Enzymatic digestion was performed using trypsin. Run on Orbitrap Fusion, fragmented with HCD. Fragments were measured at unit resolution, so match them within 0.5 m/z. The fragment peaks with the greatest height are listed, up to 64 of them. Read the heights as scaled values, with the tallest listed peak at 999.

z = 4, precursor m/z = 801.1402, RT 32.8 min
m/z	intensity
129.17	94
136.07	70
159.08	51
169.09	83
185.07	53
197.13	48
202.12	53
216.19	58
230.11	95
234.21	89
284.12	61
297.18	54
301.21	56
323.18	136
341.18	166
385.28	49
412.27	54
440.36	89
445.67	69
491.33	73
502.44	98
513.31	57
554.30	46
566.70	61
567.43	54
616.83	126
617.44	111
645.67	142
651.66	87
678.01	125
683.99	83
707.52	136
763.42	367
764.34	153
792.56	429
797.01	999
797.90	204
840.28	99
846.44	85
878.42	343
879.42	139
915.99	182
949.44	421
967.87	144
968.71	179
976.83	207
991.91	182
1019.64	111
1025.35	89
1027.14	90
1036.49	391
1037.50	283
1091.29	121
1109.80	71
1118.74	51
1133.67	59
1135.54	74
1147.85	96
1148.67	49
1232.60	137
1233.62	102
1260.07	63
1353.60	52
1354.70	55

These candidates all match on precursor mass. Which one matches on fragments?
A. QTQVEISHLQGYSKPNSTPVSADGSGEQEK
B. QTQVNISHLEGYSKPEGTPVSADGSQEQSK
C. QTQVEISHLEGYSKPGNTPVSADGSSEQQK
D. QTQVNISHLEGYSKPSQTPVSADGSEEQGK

Answer: B
Matched b and y ions stand at 9 for A, 19 for B, 15 for C and 11 for D.

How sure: high
Matched peaks: precursor-H2O++++ (797.01), y9 (949.44), y10 (1036.49), y7 (763.42), y8 (878.42), y10 13C (1037.50), y28+++ (991.91), b3-NH3 (341.18), y7 13C (764.34), y8 13C (879.42), y12 (1232.60), y12++ (616.83), y21++ (1091.29), y12 13C (1233.62), y24+++ (840.28), y22++ (1147.85), b2 (230.11), y1-H2O (129.17), y29+++ or b19-H2O++ (1025.35), y2 (234.21), y11 (1135.54), y4 (491.33), imm(Y) (136.07), y24++ (1260.07), b10-NH3 (1133.67), y2-H2O (216.19), a2 (202.12), b12-NH3 (1353.60), b5-NH3 (554.30)